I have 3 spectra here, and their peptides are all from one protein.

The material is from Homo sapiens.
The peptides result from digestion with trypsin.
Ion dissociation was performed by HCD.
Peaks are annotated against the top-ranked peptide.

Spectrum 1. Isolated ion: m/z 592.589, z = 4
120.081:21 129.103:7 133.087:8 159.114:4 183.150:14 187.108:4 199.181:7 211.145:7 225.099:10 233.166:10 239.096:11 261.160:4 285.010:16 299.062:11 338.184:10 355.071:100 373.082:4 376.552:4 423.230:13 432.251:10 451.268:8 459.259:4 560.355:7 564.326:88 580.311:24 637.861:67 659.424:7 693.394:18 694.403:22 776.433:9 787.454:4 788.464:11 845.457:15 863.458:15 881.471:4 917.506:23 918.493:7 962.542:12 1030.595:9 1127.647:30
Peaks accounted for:
- F immonium, 120.081
- int(SV-CO), 159.114
- int(PI-CO), 183.150
- int(SV), 187.108
- int(PI), 211.145
- b2, 225.099
- int(IF-CO), 233.166
- int(IF), 261.160
- b3, 338.184
- y10^3+, 376.552
- b4, 451.268
- y8^2+, 459.259
- y5, 560.355
- y10^2+, 564.326
- b5, 580.311
- y11^2+, 637.861
- y6, 659.424
- b6, 693.394
- y12^2+, 694.403
- b7-H2O, 776.433
- y14^2+, 787.454
- y7, 788.464
- b8-H2O, 863.458
- b8, 881.471
- y8, 917.506
- b9-H2O, 962.542
- y9, 1030.595
- y10, 1127.647
Best hit: SHILELTSVIFPIEEVKTGVR
Confidence: confident, 99%

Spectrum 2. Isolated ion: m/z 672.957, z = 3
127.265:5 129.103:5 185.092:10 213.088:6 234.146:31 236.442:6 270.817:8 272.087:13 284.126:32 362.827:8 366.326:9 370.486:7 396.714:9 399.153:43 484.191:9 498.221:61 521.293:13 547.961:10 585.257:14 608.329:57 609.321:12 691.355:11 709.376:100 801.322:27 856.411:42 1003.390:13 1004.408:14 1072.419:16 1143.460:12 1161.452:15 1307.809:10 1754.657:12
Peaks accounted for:
- y1-H2O, 129.103
- a2, 185.092
- b2, 213.088
- y2, 234.146
- b3, 284.126
- b4, 399.153
- b5, 498.221
- y5, 521.293
- b6, 585.257
- y6, 608.329
- y7, 709.376
- b8, 801.322
- y8, 856.411
- b10, 1003.390
- b11-H2O, 1072.419
- b12-H2O, 1143.460
- b12, 1161.452
Best hit: DPADVSSESDSAM(ox)TSSTVSK
Confidence: confident, 99%

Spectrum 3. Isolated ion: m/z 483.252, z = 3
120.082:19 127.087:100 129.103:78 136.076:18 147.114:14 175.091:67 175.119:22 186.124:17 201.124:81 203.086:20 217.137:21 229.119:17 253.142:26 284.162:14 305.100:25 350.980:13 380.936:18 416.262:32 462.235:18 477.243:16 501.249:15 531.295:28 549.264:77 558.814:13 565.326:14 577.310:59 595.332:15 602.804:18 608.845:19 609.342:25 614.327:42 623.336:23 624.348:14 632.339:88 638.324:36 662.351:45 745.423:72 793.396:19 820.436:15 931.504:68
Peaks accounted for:
- a2, 175.091
- y1, 175.119
- b2, 203.086
- y3, 416.262
- int(EGKW), 501.249
- y4, 531.295
- y9^2+, 558.814
- y5-H2O, 614.327
- y10^2+, 623.336
- y5, 632.339
- y6, 745.423
- y7, 931.504
Best hit: AMEGKWITDQLR
Confidence: confident, 99%

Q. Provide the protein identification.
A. Beclin 1-associated autophagy-related key regulator (ATG14, Q6ZNE5).

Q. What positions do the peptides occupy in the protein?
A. AMEGKWITDQLR (99-110), SHILELTSVIFPIEEVKTGVR (196-216), DPADVSSESDSAMTSSTVSK (217-236).

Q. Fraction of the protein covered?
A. Coverage: 53 of 492 residues, 11%.